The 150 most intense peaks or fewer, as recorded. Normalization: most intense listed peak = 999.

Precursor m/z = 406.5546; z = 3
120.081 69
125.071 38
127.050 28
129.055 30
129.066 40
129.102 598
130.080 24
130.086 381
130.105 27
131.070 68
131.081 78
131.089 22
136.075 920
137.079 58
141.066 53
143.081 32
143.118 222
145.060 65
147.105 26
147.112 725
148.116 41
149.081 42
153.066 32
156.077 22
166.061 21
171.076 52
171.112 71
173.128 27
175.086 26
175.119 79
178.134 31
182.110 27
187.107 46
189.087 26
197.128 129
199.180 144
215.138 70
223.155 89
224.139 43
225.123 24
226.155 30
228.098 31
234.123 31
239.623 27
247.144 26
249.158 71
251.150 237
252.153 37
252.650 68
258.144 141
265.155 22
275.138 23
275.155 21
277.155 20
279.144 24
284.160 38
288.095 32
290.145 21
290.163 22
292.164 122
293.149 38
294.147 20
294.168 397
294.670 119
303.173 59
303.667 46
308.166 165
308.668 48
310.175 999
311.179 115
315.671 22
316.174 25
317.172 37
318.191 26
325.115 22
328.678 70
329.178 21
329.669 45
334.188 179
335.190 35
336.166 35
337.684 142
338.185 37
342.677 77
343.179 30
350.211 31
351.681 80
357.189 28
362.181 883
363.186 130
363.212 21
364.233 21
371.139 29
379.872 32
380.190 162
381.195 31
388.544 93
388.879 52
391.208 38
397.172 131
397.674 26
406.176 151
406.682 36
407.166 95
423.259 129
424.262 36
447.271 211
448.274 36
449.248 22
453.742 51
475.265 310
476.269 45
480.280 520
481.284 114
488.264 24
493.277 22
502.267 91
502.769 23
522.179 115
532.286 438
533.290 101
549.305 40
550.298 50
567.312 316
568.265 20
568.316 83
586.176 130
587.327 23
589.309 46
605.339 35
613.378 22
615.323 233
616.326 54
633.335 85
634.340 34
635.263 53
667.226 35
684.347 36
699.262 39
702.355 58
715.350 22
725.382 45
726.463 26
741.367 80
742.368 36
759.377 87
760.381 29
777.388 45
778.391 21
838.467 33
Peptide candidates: {"ELHLGTSGIYK": 0.99}
Chemical formula: C55H88N14O17 | Calculated mass: 1216.6452 Da | Matched intensity: 62% | Bonds covered: 9 of 10 | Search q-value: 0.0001 | Neutral mass: 1216.642 Da
Annotated peaks:
127.050  SG-H2O internal
129.102  y1-H2O+
130.086  y1-NH3+
130.105  y1-H2O+ isotope
136.075  immonium Y
137.079  immonium Y isotope
143.118  LG-CO internal
145.060  SG internal
147.112  y1+
148.116  y1+ isotope
171.076  TS-H2O internal
171.112  LG internal
189.087  TS internal
215.138  a2+
223.155  LH-CO internal
225.123  b2-H2O+
247.144  b4++
249.158  IY-CO internal
251.150  LH internal
252.153  LH internal isotope
258.144  SGI internal
275.155  y5-H2O++
277.155  IY internal
284.160  y5++
292.164  y2-H2O+
293.149  y2-NH3+
310.175  y2+
311.179  y2+ isotope
317.172  b6-H2O++
362.181  b3-H2O+
363.186  b3-H2O+ isotope
364.233  LHL internal
380.190  b3+
381.195  b3+ isotope
423.259  y3+
424.262  y3+ isotope
475.265  b4-H2O+
476.269  b4-H2O+ isotope
480.280  y4+
481.284  y4+ isotope
488.264  y9++
493.277  b4+
532.286  b5-H2O+
533.290  b5-H2O+ isotope
549.305  y5-H2O+
550.298  b5+
567.312  y5+
568.316  y5+ isotope
633.335  b6-H2O+
634.340  b6-H2O+ isotope
725.382  y7+
777.388  b8-H2O+
778.391  b8-H2O+ isotope
838.467  y8+

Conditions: Derived from Marchantia polymorpha. Peptides were generated by digestion with trypsin. Which instrument and fragmentation? Orbitrap Exploris 480 and HCD.